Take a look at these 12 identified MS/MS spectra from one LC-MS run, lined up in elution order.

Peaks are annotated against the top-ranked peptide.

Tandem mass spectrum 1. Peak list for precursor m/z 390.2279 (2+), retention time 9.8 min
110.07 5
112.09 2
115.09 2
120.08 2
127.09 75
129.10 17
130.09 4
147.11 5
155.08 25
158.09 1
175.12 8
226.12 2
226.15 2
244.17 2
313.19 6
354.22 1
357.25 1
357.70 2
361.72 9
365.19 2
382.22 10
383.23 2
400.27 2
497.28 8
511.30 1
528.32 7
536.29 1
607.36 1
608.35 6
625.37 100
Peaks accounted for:
imm R-NH3: 112.09
a(2): 127.09
y(1)-H2O: 129.10
y(1)-NH3: 130.09
y(1): 147.11
b(2): 155.08
int(PQ): 226.12
y(2)-H2O: 226.15
y(2): 244.17
y(5)++: 313.19
y(6)++: 361.72
int(PQR): 382.22
y(3): 400.27
y(4)-NH3: 511.30
y(4): 528.32
b(5): 536.29
y(5)-NH3: 608.35
y(5): 625.37
Matches:
- GPPQRPK	secure
Elemental formula: C34H58N12O9
Bonds covered: 6 of 6
Protein: Eukaryotic translation initiation factor 4B (EIF4B, P23588)
Organism: Homo sapiens

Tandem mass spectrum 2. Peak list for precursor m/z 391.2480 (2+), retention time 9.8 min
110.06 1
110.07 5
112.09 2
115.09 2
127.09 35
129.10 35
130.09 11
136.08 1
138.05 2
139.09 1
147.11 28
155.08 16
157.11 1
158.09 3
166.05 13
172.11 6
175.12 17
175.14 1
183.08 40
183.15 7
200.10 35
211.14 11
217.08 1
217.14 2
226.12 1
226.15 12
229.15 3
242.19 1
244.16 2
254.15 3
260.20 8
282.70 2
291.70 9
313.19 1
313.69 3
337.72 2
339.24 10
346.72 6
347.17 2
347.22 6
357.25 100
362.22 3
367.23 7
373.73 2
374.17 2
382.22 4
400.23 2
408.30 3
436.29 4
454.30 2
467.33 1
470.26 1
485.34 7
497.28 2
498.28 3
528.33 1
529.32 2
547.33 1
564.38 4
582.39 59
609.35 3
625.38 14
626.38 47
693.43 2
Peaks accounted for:
y(1)-H2O: 129.10
y(1)-NH3: 130.09
y(1): 147.11
a(2): 172.11
b(2)-NH3: 183.08
int(PL-CO): 183.15
b(2): 200.10
int(PL): 211.14
int(PK): 226.15
y(2)-H2O: 242.19
y(2): 260.20
y(5)++: 291.70
y(3)-H2O: 339.24
y(6)-NH3++: 347.22
y(3): 357.25
int(PKPL): 436.29
y(4)-H2O: 467.33
y(4): 485.34
y(5): 582.39
y(6)-NH3: 693.43
Matches:
- AQPKPLK	secure
Elemental formula: C36H64N10O9
Bonds covered: 5 of 6
Protein: FMR1-interacting protein NUFIP2 (NUFIP2, Q7Z417)
Organism: Homo sapiens

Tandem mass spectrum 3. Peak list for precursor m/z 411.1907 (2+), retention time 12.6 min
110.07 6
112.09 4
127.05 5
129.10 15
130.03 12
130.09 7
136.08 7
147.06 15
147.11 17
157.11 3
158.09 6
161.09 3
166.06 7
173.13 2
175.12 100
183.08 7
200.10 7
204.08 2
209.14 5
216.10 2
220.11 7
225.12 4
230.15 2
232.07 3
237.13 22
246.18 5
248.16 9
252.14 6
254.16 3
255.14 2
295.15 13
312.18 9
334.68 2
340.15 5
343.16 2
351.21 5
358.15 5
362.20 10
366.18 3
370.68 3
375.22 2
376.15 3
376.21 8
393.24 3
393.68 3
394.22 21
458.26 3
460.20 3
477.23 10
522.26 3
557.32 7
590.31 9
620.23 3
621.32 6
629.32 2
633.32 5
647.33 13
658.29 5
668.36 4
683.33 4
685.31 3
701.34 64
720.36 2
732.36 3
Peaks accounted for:
y(1)-H2O: 129.10
y(1)-NH3: 130.09
a(1): 147.06
y(1): 147.11
a(2): 204.08
y(2)-H2O: 230.15
b(2): 232.07
y(2): 248.16
y(3): 362.20
y(4)-NH3: 460.20
y(4): 477.23
y(5): 590.31
y(6)-H2O: 629.32
y(6): 647.33
Matches:
- C[+71.0371]GLDNTK	probable
Protein: Cytoskeleton-associated protein 5 (CKAP5, Q14008)
Organism: Homo sapiens

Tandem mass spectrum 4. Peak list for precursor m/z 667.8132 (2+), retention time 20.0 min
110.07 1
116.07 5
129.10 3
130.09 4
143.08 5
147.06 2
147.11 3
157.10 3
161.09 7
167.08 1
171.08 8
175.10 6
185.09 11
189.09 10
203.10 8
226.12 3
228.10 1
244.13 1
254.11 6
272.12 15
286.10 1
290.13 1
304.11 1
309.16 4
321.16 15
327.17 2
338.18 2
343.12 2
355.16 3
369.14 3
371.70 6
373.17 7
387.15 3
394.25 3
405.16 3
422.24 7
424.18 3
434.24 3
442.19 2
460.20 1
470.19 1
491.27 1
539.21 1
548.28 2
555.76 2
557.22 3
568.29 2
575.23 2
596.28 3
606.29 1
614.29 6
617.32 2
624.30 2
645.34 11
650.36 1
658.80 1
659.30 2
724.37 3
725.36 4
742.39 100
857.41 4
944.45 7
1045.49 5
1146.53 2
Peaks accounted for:
y(1)-H2O: 129.10
y(1)-NH3: 130.09
y(1): 147.11
a(2): 161.09
b(2)-H2O: 171.08
int(TT-CO): 175.10
int(TT-H2O): 185.09
b(2): 189.09
int(TT): 203.10
b(3)-H2O: 272.12
int(TSD-H2O): 286.10
b(3): 290.13
int(TSD): 304.11
int(PPN): 309.16
y(2): 321.16
y(6)++: 371.70
b(4)-H2O: 373.17
int(TTSD): 405.16
int(PPNI): 422.24
int(DPPN): 424.18
y(3): 434.24
b(5)-H2O: 460.20
y(4): 548.28
b(6)-H2O: 575.23
int(PPNIC[+71.0371]): 596.28
y(11)++: 624.30
y(5): 645.34
parent-NH3++: 659.30
y(6)-NH3: 725.36
y(6): 742.39
y(7): 857.41
y(8): 944.45
y(9): 1045.49
Matches:
- STTTSDPPNIC[+71.0371]K	probable
Protein: Protein PRRC2C (PRRC2C, Q9Y520)
Organism: Homo sapiens

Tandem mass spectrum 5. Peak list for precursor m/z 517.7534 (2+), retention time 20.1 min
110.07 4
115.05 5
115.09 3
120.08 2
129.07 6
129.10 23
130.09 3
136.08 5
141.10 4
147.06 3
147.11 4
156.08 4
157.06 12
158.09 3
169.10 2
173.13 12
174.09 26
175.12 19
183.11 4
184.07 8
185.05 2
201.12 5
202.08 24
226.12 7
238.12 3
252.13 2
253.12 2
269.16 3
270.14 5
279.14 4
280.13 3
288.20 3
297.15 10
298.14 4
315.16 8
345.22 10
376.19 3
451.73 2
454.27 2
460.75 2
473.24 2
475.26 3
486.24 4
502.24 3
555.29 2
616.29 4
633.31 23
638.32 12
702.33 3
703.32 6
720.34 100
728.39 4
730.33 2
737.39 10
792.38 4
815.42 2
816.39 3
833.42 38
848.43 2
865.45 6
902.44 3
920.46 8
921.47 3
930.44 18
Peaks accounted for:
y(1)-NH3: 158.09
int(SL-CO): 173.13
a(2): 174.09
y(1): 175.12
int(SL-H2O): 183.11
b(2)-H2O: 184.07
b(2)-NH3: 185.05
int(SL): 201.12
b(2): 202.08
y(2): 288.20
b(3)-H2O: 297.15
b(3)-NH3: 298.14
b(3): 315.16
y(3): 345.22
y(8)-H2O++: 451.73
y(4)-NH3: 502.24
y(5)-NH3: 616.29
y(5): 633.31
y(6)-H2O: 702.33
y(6)-NH3: 703.32
y(6): 720.34
y(7)-H2O: 815.42
y(7)-NH3: 816.39
y(7): 833.42
y(8)-H2O: 902.44
y(8): 920.46
Matches:
- NSLSNC[+71.0371]GIR	probable
Protein: Ribonuclease 3 (DROSHA, Q9NRR4)
Organism: Homo sapiens

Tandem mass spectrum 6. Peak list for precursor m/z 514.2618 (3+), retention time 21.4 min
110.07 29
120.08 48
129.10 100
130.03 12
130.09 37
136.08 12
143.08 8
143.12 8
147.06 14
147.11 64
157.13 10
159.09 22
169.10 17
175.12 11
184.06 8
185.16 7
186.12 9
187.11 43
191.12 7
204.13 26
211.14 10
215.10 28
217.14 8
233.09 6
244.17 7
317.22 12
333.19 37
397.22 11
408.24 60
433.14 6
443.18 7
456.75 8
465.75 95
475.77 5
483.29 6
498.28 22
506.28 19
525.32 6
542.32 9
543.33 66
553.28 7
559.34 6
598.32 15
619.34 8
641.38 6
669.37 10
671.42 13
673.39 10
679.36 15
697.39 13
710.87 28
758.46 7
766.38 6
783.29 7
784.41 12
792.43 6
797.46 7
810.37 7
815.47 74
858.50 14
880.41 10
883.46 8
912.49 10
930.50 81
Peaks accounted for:
imm H: 110.07
y(1)-H2O: 129.10
y(1)-NH3: 130.09
a(1): 147.06
y(1): 147.11
y(2)-H2O: 186.12
y(2)-NH3: 187.11
y(2): 204.13
y(3): 317.22
b(3): 433.14
y(9)++: 498.28
y(5): 559.34
y(11)++: 619.34
y(6): 673.39
y(8): 858.50
Matches:
- C[+71.0371]EELHGKNLELGK	probable
Protein: Transforming acidic coiled-coil-containing protein 3 (TACC3, Q9Y6A5)
Organism: Homo sapiens

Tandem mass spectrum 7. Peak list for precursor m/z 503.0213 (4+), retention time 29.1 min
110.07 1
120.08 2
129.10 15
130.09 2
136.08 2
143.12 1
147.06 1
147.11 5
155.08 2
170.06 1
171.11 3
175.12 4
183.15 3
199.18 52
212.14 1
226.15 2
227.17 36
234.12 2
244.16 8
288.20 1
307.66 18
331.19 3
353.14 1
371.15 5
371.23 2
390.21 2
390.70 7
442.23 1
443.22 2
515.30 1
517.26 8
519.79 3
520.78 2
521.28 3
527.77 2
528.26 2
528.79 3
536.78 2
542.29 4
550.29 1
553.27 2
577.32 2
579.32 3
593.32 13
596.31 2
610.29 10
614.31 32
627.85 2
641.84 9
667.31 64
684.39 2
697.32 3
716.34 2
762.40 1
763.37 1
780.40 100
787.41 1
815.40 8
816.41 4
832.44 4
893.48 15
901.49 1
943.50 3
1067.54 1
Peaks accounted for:
y(1)-H2O: 129.10
y(1)-NH3: 130.09
y(1): 147.11
y(2)-H2O: 226.15
y(2): 244.16
y(6)++: 307.66
y(3): 331.19
int(PGES): 371.15
int(KIE): 371.23
y(4)-H2O: 442.23
b(4): 443.22
int(C[+71.0371]VKI): 515.30
y(5): 517.26
b(9)-H2O++: 519.79
b(9)++: 528.79
b(5): 542.29
b(10)++: 593.32
y(6)-H2O: 596.31
y(6): 614.31
b(11)++: 641.84
b(6): 716.34
a(7): 787.41
b(7): 815.40
b(8): 943.50
Matches:
- KGQEVC[+71.0371]VKIEPIPGESPK	probable
Protein: Eukaryotic translation initiation factor 5B (EIF5B, O60841)
Organism: Homo sapiens

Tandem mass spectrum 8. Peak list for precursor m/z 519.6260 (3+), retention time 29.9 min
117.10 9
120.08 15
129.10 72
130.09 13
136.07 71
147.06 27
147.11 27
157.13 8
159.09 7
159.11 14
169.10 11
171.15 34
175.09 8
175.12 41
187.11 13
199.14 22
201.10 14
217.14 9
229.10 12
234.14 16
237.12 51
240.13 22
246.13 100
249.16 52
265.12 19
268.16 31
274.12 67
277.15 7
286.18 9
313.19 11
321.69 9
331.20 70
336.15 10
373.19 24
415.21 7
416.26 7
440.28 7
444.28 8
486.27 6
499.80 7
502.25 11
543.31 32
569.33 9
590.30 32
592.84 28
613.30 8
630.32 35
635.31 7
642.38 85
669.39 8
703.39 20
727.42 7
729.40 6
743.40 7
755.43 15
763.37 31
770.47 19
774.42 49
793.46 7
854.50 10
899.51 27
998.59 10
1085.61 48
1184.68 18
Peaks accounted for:
y(1)-H2O: 129.10
y(1)-NH3: 130.09
y(1): 147.11
int(VS-CO): 159.11
int(VS-H2O): 169.10
int(VV-CO): 171.15
int(VS): 187.11
int(VV): 199.14
y(2): 234.14
a(2): 246.13
int(VVS-H2O): 268.16
b(2): 274.12
int(VVS): 286.18
y(3)-H2O: 313.19
y(6)++: 321.69
y(3): 331.20
b(3): 373.19
int(VSVE): 415.21
int(KPTL): 440.28
y(4): 444.28
y(9)++: 499.80
y(10)++: 543.31
y(11)++: 592.84
y(6): 642.38
y(13)++: 729.40
y(7): 770.47
y(8): 899.51
y(9): 998.59
y(10): 1085.61
y(11): 1184.68
Matches:
- VC[+71.0371]VVSVEKPTLPSK	probable
Protein: DNA-directed RNA polymerase, mitochondrial (POLRMT, O00411)
Organism: Homo sapiens

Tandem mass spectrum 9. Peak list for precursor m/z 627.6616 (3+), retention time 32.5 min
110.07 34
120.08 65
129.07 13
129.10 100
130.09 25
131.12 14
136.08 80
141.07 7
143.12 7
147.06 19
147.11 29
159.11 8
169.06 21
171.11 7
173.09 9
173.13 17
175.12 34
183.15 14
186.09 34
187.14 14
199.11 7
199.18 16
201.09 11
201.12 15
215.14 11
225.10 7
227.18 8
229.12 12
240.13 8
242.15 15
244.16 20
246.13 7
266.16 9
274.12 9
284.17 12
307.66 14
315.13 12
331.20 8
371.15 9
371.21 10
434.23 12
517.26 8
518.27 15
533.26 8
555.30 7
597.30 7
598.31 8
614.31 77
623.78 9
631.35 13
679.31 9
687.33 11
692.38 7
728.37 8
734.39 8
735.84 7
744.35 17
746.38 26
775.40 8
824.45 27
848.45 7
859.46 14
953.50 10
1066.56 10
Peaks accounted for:
y(1)-H2O: 129.10
y(1)-NH3: 130.09
y(1): 147.11
b(2)-NH3: 169.06
b(2): 186.09
y(2): 244.16
y(6)++: 307.66
b(3): 315.13
y(3): 331.20
int(PGES): 371.15
y(5): 517.26
y(6): 614.31
y(13)++: 734.39
y(8): 824.45
y(15)++: 848.45
Matches:
- GQEVC[+71.0371]VKIEPIPGESPK	probable
Protein: Eukaryotic translation initiation factor 5B (EIF5B, O60841)
Organism: Homo sapiens

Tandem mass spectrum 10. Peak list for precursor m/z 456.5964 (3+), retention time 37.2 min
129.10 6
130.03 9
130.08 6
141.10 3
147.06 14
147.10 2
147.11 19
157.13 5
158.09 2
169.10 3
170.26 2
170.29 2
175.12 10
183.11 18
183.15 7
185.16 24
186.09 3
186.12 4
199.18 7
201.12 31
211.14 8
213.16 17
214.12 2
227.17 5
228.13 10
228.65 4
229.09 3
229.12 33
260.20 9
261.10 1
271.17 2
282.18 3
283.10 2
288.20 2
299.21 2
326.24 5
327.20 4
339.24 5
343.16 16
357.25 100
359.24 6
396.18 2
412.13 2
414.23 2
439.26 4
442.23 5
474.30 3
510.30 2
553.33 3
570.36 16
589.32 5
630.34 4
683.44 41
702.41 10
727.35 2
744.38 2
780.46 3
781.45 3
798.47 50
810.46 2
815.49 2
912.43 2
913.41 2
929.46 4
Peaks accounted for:
y(1)-NH3: 158.09
y(1): 175.12
a(2): 185.16
b(2): 213.16
y(4)++: 228.65
y(2)-NH3: 271.17
y(2): 288.20
b(3): 326.24
y(3): 359.24
y(4)-NH3: 439.26
y(5): 630.34
y(6)-NH3: 727.35
y(6): 744.38
y(8)-NH3: 912.43
y(8): 929.46
Matches:
- LVILANNC[+71.0371]PALR	probable
Protein: Large ribosomal subunit protein eL30 (RPL30, P62888)
Organism: Homo sapiens
Probably co-isolated: LDLNVPLK [z=2] - y(1) 147.11, b(2) 229.12, y(2) 260.20, y(3) 357.25, y(5) 570.36, y(6) 683.44, y(7) 798.47

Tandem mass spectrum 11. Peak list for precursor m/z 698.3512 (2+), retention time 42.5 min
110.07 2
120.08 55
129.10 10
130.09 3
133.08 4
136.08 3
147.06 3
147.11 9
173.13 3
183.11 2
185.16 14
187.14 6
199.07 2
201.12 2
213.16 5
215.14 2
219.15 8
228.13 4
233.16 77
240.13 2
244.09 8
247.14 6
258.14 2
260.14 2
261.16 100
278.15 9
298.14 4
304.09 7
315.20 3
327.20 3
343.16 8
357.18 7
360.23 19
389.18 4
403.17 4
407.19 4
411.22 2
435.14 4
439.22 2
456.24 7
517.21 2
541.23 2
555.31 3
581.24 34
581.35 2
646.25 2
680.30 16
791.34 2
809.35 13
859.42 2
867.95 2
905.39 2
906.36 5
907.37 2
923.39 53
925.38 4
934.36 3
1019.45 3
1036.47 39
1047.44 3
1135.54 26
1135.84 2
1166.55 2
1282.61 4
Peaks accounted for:
imm F: 120.08
y(1)-H2O: 129.10
y(1)-NH3: 130.09
y(1): 147.11
int(VI-CO): 185.16
int(VI): 213.16
int(FV-CO): 219.15
int(IN): 228.13
a(2): 233.16
int(NE): 244.09
int(FV): 247.14
y(2)-H2O: 260.14
b(2): 261.16
y(2): 278.15
int(C[+71.0371]E): 304.09
int(VIN): 327.20
int(NEV): 343.16
int(INE): 357.18
b(3): 360.23
y(3)-H2O: 389.18
y(3): 407.19
int(VINE): 456.24
int(NEVC[+71.0371]): 517.21
y(4): 581.24
y(5): 680.30
y(6)-H2O: 791.34
y(6): 809.35
y(7)-NH3: 906.36
y(7): 923.39
y(8)-NH3: 1019.45
y(8): 1036.47
y(9): 1135.54
y(10): 1282.61
Matches:
- LFVINEVC[+71.0371]EMK	probable
Protein: Ribosome biogenesis protein BRX1 homolog (BRIX1, Q8TDN6)
Organism: Homo sapiens

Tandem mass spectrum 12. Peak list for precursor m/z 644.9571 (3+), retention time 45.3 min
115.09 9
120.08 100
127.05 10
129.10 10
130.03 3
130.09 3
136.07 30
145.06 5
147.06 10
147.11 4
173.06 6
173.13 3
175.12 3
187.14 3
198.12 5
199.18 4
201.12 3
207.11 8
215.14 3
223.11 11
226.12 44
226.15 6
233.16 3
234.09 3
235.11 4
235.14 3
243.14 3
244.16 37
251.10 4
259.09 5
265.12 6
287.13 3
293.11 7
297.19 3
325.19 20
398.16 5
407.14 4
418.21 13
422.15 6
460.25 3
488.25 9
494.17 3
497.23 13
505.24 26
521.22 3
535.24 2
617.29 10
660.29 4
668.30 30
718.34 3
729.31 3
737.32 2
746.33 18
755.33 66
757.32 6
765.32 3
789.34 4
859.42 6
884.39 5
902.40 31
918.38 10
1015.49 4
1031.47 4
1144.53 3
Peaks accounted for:
imm F: 120.08
y(1)-H2O: 129.10
y(1)-NH3: 130.09
imm Y: 136.07
a(2): 145.06
y(1): 147.11
b(2): 173.06
int(PQ-CO): 198.12
int(FS-CO): 207.11
int(SY-CO): 223.11
int(PQ): 226.12
y(2)-H2O: 226.15
int(FS): 235.11
y(2): 244.16
int(SY): 251.10
int(EE): 259.09
int(YE-CO): 265.12
int(YE): 293.11
int(PQV): 325.19
b(4): 398.16
y(3): 418.21
int(YEE): 422.15
int(PQVY): 488.25
b(5): 497.23
y(4): 505.24
int(VYEE): 521.22
int(YEEL): 535.24
int(PQVYE): 617.29
b(6): 660.29
y(5): 668.30
y(6)-H2O: 737.32
int(PQVYEE): 746.33
y(6): 755.33
b(7): 789.34
y(7)-H2O: 884.39
y(7): 902.40
b(8): 918.38
y(8): 1015.49
b(9): 1031.47
y(9): 1144.53
Matches:
- GDPQVYEELFSYSC[+71.0371]PK	probable
Protein: Eukaryotic translation initiation factor 3 subunit L (EIF3L, Q9Y262)
Organism: Homo sapiens

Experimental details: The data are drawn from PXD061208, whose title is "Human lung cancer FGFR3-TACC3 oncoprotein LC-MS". This one is from Homo sapiens. The peptides come from proteins digested with trypsin. The instrument was Orbitrap Exploris 480, and the fragmentation method was HCD.